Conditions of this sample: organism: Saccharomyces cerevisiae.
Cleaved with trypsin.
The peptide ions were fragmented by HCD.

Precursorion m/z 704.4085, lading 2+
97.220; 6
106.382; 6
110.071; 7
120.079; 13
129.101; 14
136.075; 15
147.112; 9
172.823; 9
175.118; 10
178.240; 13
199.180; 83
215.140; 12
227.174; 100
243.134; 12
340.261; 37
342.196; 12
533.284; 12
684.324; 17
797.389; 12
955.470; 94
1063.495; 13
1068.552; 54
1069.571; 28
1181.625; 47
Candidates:
#1 IIILGTLSEYSAK (99%)
PTMs: none; Elemental formula: C65H110N14O20; Error: +0.3 ppm; Explained intensity: 78%; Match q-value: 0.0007; Precursor neutral mass: 1406.802 Da
Fragment matches:
- y1-H2O, 129.101
- imm. Y, 136.075
- y1, 147.112
- a2, 199.180
- internal TL, 215.140
- b2, 227.174
- b3, 340.261
- y6, 684.324
- y7, 797.389
- y9, 955.470
- y10, 1068.552
- y11, 1181.625